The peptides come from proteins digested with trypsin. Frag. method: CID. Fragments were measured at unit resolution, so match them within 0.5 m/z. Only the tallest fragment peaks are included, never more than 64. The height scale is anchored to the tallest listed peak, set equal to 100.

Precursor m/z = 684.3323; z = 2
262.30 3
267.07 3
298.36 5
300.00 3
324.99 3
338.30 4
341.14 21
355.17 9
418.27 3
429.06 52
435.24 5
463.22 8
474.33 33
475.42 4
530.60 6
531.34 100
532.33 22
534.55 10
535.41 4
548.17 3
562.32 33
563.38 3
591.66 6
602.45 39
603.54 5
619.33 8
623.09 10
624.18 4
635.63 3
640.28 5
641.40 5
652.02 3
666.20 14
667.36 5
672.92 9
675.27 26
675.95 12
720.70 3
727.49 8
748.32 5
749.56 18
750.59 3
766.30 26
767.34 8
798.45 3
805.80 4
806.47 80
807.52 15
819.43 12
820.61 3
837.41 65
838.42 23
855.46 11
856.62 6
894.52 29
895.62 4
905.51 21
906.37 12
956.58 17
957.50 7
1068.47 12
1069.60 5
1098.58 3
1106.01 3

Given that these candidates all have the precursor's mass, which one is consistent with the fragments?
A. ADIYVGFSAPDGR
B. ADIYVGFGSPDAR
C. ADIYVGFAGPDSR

Option C.

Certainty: firm, 99%
Fragment matches:
- 262.30: y2+
- 435.24: a4+
- 463.22: b4+
- 474.33: y4+
- 475.42: y4+ 13C
- 531.34: y5+
- 532.33: y5+ 13C
- 562.32: b5+
- 563.38: b5+ 13C
- 602.45: y6+
- 603.54: y6+ 13C
- 619.33: b6+
- 675.27: parent-H2O++
- 749.56: y7+
- 750.59: y7+ 13C
- 766.30: b7+
- 767.34: b7+ 13C
- 806.47: y8+
- 807.52: y8+ 13C
- 819.43: b8-H2O+
- 820.61: b8-H2O+ 13C
- 837.41: b8+
- 838.42: b8+ 13C
- 894.52: b9+
- 895.62: b9+ 13C
- 905.51: y9+
- 906.37: y9+ 13C
- 1068.47: y10+
- 1069.60: y10+ 13C